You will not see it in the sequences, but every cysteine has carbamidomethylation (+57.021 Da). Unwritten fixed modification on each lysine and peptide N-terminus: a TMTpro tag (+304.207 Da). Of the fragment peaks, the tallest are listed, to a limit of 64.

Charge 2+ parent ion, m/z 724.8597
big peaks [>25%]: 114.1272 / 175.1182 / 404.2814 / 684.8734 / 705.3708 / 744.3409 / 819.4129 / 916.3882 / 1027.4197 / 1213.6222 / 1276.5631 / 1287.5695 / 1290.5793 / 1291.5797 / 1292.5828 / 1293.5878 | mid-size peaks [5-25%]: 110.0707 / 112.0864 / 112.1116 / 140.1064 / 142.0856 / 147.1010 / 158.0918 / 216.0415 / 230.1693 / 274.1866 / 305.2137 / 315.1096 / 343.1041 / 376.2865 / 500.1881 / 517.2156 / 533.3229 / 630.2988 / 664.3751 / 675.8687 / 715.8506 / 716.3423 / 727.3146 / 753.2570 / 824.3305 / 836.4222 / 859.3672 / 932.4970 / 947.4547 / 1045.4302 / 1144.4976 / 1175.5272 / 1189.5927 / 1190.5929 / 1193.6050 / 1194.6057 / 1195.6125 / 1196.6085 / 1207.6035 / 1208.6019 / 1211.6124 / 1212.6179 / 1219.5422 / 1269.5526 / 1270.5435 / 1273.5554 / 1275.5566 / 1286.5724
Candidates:
1. VEGDNIY(ph)VR (firm, 99%)
Monoisotopic mass: 1447.7033 Da; Precursor mass error: +1.1 ppm; Matched intensity: 43%; Bond coverage: 8 of 8; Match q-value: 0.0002; From protein: Band 4.1-like protein 2 (EPB41L2, O43491); Neutral mass: 1447.705 Da; Order taken from the database: none
Fragment matches:
175.1182 y1
274.1866 y2
517.2156 y3
630.2988 y4
744.3409 y5
859.3672 y6
916.3882 y7
1045.4302 y8
404.2814 b1
533.3229 b2
705.3708 b4
819.4129 b5
932.4970 b6
1175.5272 b7
158.0918 y1-NH3
500.1881 y3-NH3
727.3146 y5-NH3
1027.4197 y8-H2O
376.2865 a1
675.8687 prec-H3PO4++
715.8506 prec-H2O++
716.3423 prec-NH3++
112.0864 R-NH3 immonium
216.0415 Y(ph) immonium
305.2137 intact tag

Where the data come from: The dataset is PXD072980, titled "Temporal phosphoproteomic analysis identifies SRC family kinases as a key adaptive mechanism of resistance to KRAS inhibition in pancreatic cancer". Sampled organism(s): Homo sapiens. Experimental condition: strain: Panc 04.03; material: pancreatic cancer cells. The proteins underwent trypsin digestion. Instrument and fragmentation method: Orbitrap Exploris 480, HCD.